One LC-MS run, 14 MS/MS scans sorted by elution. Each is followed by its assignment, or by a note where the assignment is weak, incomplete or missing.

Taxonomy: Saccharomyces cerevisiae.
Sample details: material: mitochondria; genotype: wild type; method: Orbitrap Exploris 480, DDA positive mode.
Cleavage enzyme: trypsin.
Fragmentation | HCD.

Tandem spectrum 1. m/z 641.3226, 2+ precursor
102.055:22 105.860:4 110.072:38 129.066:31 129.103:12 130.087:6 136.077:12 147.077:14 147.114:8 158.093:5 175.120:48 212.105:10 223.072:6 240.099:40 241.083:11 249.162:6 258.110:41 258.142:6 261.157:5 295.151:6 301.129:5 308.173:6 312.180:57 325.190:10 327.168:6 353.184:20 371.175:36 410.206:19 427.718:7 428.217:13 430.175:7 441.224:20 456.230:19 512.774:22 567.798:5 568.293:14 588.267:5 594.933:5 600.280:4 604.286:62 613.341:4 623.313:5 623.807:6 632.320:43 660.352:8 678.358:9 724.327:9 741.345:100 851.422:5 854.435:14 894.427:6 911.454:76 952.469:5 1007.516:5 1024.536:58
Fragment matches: 175.12 [y1 +R]; 312.18 [y2 +H]; 441.22 [y3 +E]; 604.29 [y4 +Y]; 741.35 [y5 +H]; 371.18 [y5++]; 854.44 [y6 +I]; 427.72 [y6++]; 911.45 [y7 +G]; 456.23 [y7++]; 1024.54 [y8 +L]; 512.77 [y8++]; 258.11 [b2 +EQ]; 428.22 [b4 +LG]; 678.36 [b6 +IH]; 158.09 [y1-NH3]; 295.15 [y2-NH3]; 724.33 [y5-NH3]; 894.43 [y7-NH3]; 1007.52 [y8-NH3]; 567.80 [y9-H2O++]; 568.29 [y9-NH3++]; 240.10 [b2-H2O]; 241.08 [b2-NH3]; 353.18 [b3-H2O]; 410.21 [b4-H2O]; 660.35 [b6-H2O]; 952.47 [b8-H2O]; 102.06 [a1]; 632.32 [p-H2O++]; 301.13 [int HY]; 308.17 [int GIH]; 430.18 [int HYE]; 110.07 [imm H]; 136.08 [imm Y]
Best match: EQLGIHYEHR (0.99)
PTMs: none
Monoisotopic mass: 1280.6262 Da
Protein match: Isocitrate dehydrogenase [NADP], mitochondrial (IDP1, P21954)
Protein positions: 257-266
Specificity: one end was not made by the enzyme
Order not fixed by the main ion series: E1-Q2

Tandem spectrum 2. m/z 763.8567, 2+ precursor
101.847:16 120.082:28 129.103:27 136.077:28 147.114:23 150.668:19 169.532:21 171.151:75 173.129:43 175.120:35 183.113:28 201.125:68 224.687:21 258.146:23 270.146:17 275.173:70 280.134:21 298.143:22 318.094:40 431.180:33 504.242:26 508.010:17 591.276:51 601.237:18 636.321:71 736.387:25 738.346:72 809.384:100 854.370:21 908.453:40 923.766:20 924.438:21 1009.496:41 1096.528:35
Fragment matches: 147.11 [y1 +K]; 275.17 [y2 +Q]; 504.24 [y4 +NN(deam)]; 591.28 [y5 +S]; 738.35 [y6 +F]; 809.38 [y7 +A]; 908.45 [y8 +V]; 1009.50 [y9 +T]; 1096.53 [y10 +S]; 201.13 [b2 +LS]; 431.18 [b4 +DD]; 129.10 [y1-H2O]; 258.15 [y2-NH3]; 183.11 [b2-H2O]; 298.14 [b3-H2O]; 173.13 [a2]; 318.09 [int SDD]; 120.08 [imm F]
Best match: LSDDSTVAFSNN(deam)QK (0.95)
PTMs: deamidation on N12
Monoisotopic mass: 1525.6896 Da
Protein match: Large ribosomal subunit protein mL46 (MRPL17, P36528)
Protein positions: 116-129
Order not fixed by the main ion series: L1-S2, N11-N12

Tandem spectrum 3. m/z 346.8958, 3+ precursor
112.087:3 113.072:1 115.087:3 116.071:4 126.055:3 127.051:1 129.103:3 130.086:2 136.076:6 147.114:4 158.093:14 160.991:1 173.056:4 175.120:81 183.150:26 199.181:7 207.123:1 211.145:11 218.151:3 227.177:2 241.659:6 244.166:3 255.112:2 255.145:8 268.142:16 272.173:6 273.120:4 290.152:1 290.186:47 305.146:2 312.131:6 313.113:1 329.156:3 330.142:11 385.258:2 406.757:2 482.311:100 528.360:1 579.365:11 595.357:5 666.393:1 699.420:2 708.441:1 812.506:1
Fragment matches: 147.11 [y1 +K]; 218.15 [y2 +A]; 699.42 [y6]; 812.51 [y7 +L]; 406.76 [y7++]; 227.18 [b2 +II]; 129.10 [y1-H2O]; 130.09 [y1-NH3]; 199.18 [a2]; 112.09 [imm R-NH3]
Best match: IILLRPN(deam)AK (0.50)

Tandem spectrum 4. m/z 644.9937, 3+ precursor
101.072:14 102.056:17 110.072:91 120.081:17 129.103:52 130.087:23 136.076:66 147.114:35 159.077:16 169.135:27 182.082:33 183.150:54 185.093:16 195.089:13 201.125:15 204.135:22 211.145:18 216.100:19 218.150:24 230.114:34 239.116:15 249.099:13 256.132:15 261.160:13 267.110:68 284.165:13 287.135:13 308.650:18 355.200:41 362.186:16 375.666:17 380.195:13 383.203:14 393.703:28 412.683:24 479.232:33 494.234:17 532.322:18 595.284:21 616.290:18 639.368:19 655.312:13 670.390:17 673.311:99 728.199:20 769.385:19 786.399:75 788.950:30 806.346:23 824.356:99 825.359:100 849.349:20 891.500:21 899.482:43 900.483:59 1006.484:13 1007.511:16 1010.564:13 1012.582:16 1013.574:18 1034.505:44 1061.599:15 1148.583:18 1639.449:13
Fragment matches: 147.11 [y1 +K]; 204.14 [y2 +G]; 261.16 [y3 +G]; 479.23 [y5 +SM]; 616.29 [y6 +H]; 308.65 [y6++]; 673.31 [y7 +G]; 786.40 [y8 +I]; 393.70 [y8++]; 899.48 [y9 +I]; 267.11 [b2 +HE]; 380.20 [b3 +L]; 494.23 [b4 +N]; 595.28 [b5 +T]; 824.36 [b8 +N(deam)GG]; 412.68 [b8++]; 1034.51 [b10 +PI]; 129.10 [y1-H2O]; 130.09 [y1-NH3]; 249.10 [b2-H2O]; 362.19 [b3-H2O]; 806.35 [b8-H2O]; 239.12 [a2]; 183.15 [int PI-CO]; 195.09 [int GH]; 211.15 [int PI]; 216.10 [int NT]; 102.06 [imm E]; 110.07 [imm H]; 825.36 [b8 isotope]
Best match: HELNTN(deam)GGPIIIGHSMGGK (0.90)
PTMs: deamidation on N6
Monoisotopic mass: 1931.9523 Da
Protein match: Probable alcohol acetyltransferase (IMO32, P53219)
Protein positions: 138-156
Order not fixed by the main ion series: H1-E2, N6-G8, P9-I10, S15-M16

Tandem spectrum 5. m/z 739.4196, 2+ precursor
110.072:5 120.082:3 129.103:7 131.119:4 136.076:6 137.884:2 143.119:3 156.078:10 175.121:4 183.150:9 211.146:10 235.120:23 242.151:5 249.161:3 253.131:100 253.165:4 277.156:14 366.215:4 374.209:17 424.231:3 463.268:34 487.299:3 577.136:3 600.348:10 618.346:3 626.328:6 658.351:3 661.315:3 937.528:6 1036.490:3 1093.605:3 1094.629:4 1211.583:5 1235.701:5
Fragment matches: 175.12 [y1 +R]; 600.35 [y5]; 937.53 [y8 +SHI]; 1093.61 [y10 +GV]; 1235.70 [y12 +AA]; 618.35 [y12++]; 242.15 [b2 +IQ]; 366.22 [b4-H2O]; 110.07 [imm H]
Best match: IQAAGVSHIPNLTR via the M+1 peak (0.70)

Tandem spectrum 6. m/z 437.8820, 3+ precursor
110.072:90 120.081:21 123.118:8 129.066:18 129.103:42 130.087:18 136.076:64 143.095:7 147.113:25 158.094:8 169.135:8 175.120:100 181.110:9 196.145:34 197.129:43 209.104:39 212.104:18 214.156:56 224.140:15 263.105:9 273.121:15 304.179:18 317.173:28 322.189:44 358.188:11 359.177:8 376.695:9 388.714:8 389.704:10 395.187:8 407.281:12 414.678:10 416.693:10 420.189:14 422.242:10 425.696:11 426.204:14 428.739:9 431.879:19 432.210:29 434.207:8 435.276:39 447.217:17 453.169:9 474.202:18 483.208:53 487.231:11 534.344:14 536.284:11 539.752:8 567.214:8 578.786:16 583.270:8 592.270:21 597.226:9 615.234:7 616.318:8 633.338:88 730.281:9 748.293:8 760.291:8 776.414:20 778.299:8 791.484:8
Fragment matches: 147.11 [y1 +K]; 615.23 [y5]; 778.30 [y6 +Y]; 209.10 [b2 +HA]; 322.19 [b3 +L]; 435.28 [b4 +I]; 534.34 [b5 +V]; 483.21 [b8++ +YDD(ca)]; 539.75 [b9++ +L]; 583.27 [b10++ +S]; 129.10 [y1-H2O]; 130.09 [y1-NH3]; 597.23 [y5-H2O]; 760.29 [y6-H2O]; 578.79 [y10-H2O++]; 304.18 [b3-H2O]; 474.20 [b8-H2O++]; 181.11 [a2]; 407.28 [a4]; 431.88 [p-H2O+++]; 432.21 [p-NH3+++]; 110.07 [imm H]; 136.08 [imm Y]
Best match: HALIVYDDLSK plus a calcium ion in place of two protons (+37.947 Da), site not determined (0.90)
Protein match: ATP synthase subunit alpha, mitochondrial (ATP1, P07251)
Protein positions: 300-310

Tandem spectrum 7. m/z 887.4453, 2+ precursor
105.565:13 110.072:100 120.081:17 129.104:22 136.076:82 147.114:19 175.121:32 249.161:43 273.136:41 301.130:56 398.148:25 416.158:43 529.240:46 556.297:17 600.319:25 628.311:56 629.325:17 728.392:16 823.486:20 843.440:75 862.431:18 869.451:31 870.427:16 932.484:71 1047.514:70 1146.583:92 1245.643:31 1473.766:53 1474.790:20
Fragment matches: 175.12 [y1 +R]; 932.48 [y10]; 1047.51 [y11 +N(deam)]; 1146.58 [y12 +V]; 1245.64 [y13 +V]; 1473.77 [y15 +DL]; 301.13 [b2 +HY]; 416.16 [b3 +D]; 529.24 [b4 +L]; 628.31 [b5 +V]; 629.33 [y7-H2O]; 398.15 [b3-H2O]; 273.14 [a2]; 600.32 [a5]; 110.07 [imm H]; 136.08 [imm Y]
Best match: HYDLVVN(deam)GVELGGGSTR (0.90)
PTMs: deamidation on N7
Monoisotopic mass: 1772.8693 Da
Protein match: Aspartate--tRNA ligase, mitochondrial (MSD1, P15179)
Protein positions: 544-560
Order not fixed by the main ion series: H1-Y2, G8-T16

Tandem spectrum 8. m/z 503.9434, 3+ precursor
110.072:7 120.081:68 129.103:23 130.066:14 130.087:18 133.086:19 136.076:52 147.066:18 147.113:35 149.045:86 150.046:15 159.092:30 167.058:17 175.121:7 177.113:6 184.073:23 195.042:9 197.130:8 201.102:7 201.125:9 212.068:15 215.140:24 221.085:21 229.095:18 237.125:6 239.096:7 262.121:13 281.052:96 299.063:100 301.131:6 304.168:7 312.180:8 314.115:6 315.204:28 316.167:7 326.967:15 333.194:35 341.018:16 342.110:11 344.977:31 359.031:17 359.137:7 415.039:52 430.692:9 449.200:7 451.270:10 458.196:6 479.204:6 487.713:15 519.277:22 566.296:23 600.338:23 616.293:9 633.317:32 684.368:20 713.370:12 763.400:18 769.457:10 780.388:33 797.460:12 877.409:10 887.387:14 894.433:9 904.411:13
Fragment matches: 175.12 [y1 +R]; 451.27 [y3 +LY]; 566.30 [y4 +N(deam)]; 713.37 [y5 +F]; 684.37 [b6]; 797.46 [b7 +L]; 633.32 [y10-H2O++]; 120.08 [imm F]; 136.08 [imm Y]
Best match: ILRDEGLFN(deam)LYR (0.70)

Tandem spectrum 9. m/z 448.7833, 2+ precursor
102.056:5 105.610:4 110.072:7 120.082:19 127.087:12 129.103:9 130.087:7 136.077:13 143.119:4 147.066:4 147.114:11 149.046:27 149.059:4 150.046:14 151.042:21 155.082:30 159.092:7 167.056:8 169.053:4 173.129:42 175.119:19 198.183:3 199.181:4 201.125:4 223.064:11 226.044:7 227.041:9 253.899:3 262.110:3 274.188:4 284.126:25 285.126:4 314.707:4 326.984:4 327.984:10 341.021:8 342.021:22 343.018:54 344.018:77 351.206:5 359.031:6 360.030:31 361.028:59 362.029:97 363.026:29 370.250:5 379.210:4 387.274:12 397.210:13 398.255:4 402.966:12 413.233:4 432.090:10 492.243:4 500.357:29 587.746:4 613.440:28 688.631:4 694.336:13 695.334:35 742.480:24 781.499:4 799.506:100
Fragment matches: 175.12 [y1 +R]; 274.19 [y2 +V]; 387.27 [y3 +L]; 500.36 [y4 +I]; 613.44 [y5 +L]; 742.48 [y6 +E]; 799.51 [y7 +G]; 155.08 [b2 +PG]; 284.13 [b3 +E]; 397.21 [b4 +L]; 370.25 [y3-NH3]; 781.50 [y7-H2O]; 127.09 [a2]; 102.06 [imm E]
Best match: PGELILVR (0.99)
PTMs: none
Monoisotopic mass: 895.5491 Da
Protein match: Small ribosomal subunit protein uS8m (MRPS8, Q03799)
Protein positions: 123-130
Specificity: one end was not made by the enzyme
Order not fixed by the main ion series: none

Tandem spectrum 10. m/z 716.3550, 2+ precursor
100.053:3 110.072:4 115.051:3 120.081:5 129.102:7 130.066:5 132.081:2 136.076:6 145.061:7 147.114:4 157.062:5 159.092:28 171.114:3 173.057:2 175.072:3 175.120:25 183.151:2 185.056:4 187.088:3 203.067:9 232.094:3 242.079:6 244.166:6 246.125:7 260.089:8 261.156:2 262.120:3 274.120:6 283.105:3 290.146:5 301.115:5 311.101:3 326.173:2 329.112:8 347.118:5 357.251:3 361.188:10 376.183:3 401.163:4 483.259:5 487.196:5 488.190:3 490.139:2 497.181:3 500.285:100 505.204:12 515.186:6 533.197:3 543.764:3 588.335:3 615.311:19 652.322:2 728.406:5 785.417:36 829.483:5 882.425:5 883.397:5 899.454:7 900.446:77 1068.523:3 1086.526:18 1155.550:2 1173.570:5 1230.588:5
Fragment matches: 147.11 [y1 +K]; 261.16 [y2 +N]; 376.18 [y3 +D]; 588.34 [y5 +LV]; 829.48 [y7 +IQ]; 615.31 [y11++]; 203.07 [b2 +DS]; 490.14 [b5 +N(deam)GD]; 129.10 [y1-H2O]; 185.06 [b2-H2O]; 175.07 [a2]
Best match: DSN(deam)GDIIQLVDNK (0.70)

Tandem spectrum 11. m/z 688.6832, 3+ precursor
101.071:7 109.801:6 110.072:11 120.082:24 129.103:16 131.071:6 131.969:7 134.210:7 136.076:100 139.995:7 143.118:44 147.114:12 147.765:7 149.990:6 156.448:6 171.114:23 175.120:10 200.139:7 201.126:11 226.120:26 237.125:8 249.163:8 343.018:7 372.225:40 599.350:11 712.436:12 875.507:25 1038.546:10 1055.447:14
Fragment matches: 147.11 [y1 +K]; 372.23 [y3 +PQ]; 599.35 [y5 +NL]; 712.44 [y6 +L]; 875.51 [y7 +Y]; 1038.55 [y8 +Y]; 171.11 [b2 +GL]; 129.10 [y1-H2O]; 143.12 [a2]; 226.12 [int PQ]; 101.07 [imm Q]; 136.08 [imm Y]
Best match: GLTYNDTM(ox)LYYLNLPQK via the M+1 peak (0.90)
PTMs: oxidation on M8
Monoisotopic mass: 2062.0081 Da
Protein match: Small ribosomal subunit protein uS11m (MRPS18, P42847)
Protein positions: 105-121
Order not fixed by the main ion series: G1-L2, T3-L9, N13-L14, P15-Q16

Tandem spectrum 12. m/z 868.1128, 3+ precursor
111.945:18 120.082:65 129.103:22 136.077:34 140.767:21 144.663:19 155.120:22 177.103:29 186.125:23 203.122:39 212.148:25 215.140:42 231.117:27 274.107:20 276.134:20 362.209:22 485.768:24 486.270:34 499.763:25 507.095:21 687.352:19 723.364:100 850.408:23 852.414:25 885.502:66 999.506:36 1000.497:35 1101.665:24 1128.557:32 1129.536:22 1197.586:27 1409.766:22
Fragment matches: 362.21 [y4]; 723.36 [y7 +PTY]; 852.41 [y8 +E]; 231.12 [b2 +VM]; 999.51 [b9]; 129.10 [y1-H2O]; 186.13 [y2-H2O]; 203.12 [a2]; 120.08 [imm F]; 136.08 [imm Y]
Best match: VMAM(ox)KPN(deam)PIILTFEFEPTYTGGK via the M+1 peak (0.30) or VMAM(ox)KPNPIILTFEFEPTYTGGK via the M+2 peak (0.25)
Deamidation and a 13C precursor both add about 1 Da.

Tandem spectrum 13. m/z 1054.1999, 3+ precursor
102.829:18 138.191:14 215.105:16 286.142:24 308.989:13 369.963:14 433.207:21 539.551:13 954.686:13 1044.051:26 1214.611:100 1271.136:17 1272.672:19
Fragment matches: 1044.05 [y17++]; 1214.61 [y20++ +PED]; 215.11 [b2 +DV]; 286.14 [b3 +A]; 433.21 [b4 +F]
Best match: DVAFWLPEDKPDIHQVHENDLMEIIR via the M+1 peak (0.60)

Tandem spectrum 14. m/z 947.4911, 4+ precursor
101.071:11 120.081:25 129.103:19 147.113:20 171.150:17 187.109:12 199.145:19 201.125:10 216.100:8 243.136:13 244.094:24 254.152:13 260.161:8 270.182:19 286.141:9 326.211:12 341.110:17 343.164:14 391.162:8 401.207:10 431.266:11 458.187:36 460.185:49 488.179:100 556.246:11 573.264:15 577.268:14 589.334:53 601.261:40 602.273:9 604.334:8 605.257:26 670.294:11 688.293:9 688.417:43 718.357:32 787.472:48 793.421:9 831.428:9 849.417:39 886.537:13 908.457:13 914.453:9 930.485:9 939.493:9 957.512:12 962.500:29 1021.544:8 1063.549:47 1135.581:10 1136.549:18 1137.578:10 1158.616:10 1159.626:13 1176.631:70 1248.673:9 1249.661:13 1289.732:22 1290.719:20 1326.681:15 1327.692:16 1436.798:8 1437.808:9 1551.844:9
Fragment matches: 147.11 [y1 +K]; 431.27 [y4 +GNI]; 589.33 [y6 +GT]; 688.42 [y7 +V]; 787.47 [y8 +V]; 886.54 [y9 +V]; 1159.63 [y12 +SN(deam)A]; 401.21 [b4]; 957.51 [b9]; 129.10 [y1-H2O]; 254.15 [b3-H2O]; 939.49 [b9-H2O]; 1436.80 [b14-H2O]; 120.08 [imm F]; 1437.81 [b14-H2O isotope]
Best match: GTLESLENLVVADLESFANNHFLNSN(deam)AVVVGTGNIK (0.25) or GTLESLENLVVADLESFANN(deam)HFLNSNAVVVGTGNIK (0.05) or GTLESLENLVVADLESFAN(deam)NHFLNSNAVVVGTGNIK (0.05) or GTLESLENLVVADLESFANNHFLN(deam)SNAVVVGTGNIK (0.05)
The peaks do not settle the modification site.